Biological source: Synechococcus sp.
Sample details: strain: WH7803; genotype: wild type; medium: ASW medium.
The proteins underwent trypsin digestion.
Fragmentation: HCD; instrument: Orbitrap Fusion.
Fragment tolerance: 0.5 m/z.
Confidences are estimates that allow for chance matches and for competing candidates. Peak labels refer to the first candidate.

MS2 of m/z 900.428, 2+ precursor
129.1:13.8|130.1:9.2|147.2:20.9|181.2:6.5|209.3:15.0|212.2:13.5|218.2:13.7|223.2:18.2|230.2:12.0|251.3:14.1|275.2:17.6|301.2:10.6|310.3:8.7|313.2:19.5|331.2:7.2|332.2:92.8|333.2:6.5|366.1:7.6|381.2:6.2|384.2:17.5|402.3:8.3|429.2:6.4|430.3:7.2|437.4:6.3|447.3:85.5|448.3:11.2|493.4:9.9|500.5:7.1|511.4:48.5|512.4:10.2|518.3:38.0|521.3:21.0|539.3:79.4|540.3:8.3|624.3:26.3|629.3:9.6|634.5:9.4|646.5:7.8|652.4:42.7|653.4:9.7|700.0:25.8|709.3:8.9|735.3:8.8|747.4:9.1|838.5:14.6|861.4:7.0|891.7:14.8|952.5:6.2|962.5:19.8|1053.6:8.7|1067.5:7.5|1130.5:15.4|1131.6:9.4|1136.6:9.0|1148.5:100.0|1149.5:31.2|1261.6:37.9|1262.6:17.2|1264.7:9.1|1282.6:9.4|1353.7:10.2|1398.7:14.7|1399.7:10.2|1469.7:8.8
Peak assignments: y1 (147.2); y2 (218.2); y3 (275.2); y4 (332.2); y5 (447.3); y6 (518.3); y7 (646.5); y8 (747.4); y9 (861.4); y10 (962.5); y12 (1148.5); y13 (1261.6); y14 (1398.7); y14^2 (700.0); y15 (1469.7); b3 (230.2); b4 (331.2); b5 (402.3); b6 (539.3); b7 (652.4); b8 (709.3); b9 (838.5); b11 (1053.6); b13 (1282.6); b14 (1353.7); y1-H2O (129.1); y5-H2O (429.2); y5-NH3 (430.3); y7-NH3 (629.3); y12-H2O (1130.5); b3-H2O (212.2); b4-H2O (313.2); b5-H2O (384.2); b6-H2O (521.3); b7-H2O (634.5); b12-H2O (1136.6); b13-H2O (1264.7); a6 (511.4); a7 (624.3); parent-H2O^2 (891.7); y5 13C (448.3); b6 13C (540.3); b7 13C (653.4); y12-H2O 13C (1131.6); y12 13C (1149.5); y13 13C (1262.6); y14 13C (1399.7)
Rank 1: ASATAHIGETNTQAN(deam)GGAK
Confidence: 98%
Alternatives: none in contention
Chemical formula: C72H118N24O30 | Matched intensity: 87% | Bonds covered: 16 of 18 | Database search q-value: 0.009 | Order not fixed by the main ion series: A1-A3